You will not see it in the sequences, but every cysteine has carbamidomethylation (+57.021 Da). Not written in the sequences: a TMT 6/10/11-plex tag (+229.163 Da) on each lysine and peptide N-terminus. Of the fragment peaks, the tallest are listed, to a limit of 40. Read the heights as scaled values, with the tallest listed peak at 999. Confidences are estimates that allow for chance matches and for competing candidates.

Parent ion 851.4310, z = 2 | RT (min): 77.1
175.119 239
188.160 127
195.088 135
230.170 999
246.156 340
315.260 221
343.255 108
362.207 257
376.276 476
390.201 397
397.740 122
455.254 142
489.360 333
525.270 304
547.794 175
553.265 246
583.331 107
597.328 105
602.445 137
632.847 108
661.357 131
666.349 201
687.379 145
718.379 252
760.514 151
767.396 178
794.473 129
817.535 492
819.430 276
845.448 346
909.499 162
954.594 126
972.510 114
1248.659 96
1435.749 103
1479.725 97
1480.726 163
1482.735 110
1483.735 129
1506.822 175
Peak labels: {"y1 +R": 175.119, "y2 +A": 246.156, "y6": 687.379, "b1 +C": 390.201, "b2 +Y": 553.265, "b3 +L": 666.349, "b4 +T": 767.396, "y9-CH4SO": 972.510, "y11-CH4SO": 1248.659, "a1": 362.207, "a2": 525.270, "prec-CH4SO(2+)": 819.430, "tag ion": 230.170}
Call: CYLTM(ox)TQALEAR
Confidence in the match: 99%
Mods: oxidation on M5
Monoisotopic mass: 1700.8429 Da
Mass error: +2.7 ppm
Cleavages seen: 7 of 11
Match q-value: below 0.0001
From protein: Cytoplasmic dynein 1 heavy chain 1 (Dync1h1, Q9JHU4)
Neutral mass: 1700.847 Da
Order not shown by the fragments: M5-T6, Q7-E10
Probably co-isolated: IM(ox)RPDDANVAGNVHGGTILK (3+), giving y1 376.276, y2 489.360, y3 602.445, y5 760.514, y6 817.535, y7 954.594

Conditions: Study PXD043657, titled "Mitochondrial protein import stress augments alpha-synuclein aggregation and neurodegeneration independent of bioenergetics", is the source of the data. Material from Mus musculus was analysed. Conditions of this sample: material: spinal cord, Triton X-100 insoluble fraction; extract: 0.5% Triton X-100 insoluble fraction. Proteins were digested with trypsin. Spectra were acquired on Orbitrap Fusion Lumos.